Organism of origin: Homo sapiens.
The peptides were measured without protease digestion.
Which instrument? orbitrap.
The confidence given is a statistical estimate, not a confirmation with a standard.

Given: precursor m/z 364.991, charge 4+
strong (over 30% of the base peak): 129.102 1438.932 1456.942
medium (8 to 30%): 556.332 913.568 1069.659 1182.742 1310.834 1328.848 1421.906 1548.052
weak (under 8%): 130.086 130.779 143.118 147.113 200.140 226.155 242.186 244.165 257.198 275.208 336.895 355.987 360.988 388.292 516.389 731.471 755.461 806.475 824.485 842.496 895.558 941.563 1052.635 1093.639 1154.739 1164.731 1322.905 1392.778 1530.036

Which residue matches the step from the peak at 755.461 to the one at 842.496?
The difference is 87.035, which corresponds to serine (S), residue mass 87.032.

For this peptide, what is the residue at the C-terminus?
Lysine [K].

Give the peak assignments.
147.11 [y1 +K], 275.21 [y2 +K], 388.29 [y3 +I], 516.39 [y4 +K], 556.33 [b4], 755.46 [b6 +AK], 842.50 [b7 +S], 941.56 [b8 +V], 1069.66 [b9 +K], 1182.74 [b10 +I], 1310.83 [b11 +K], 129.10 [y1-H2O], 130.09 [y1-NH3], 257.20 [y2-H2O], 824.49 [b7-H2O], 1052.64 [b9-NH3], 1164.73 [b10-H2O], 913.57 [a8], 1456.94 [precursor]

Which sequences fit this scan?
RRKDAKSVKIKK, firm

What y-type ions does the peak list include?
y1, y2, y3 and y4.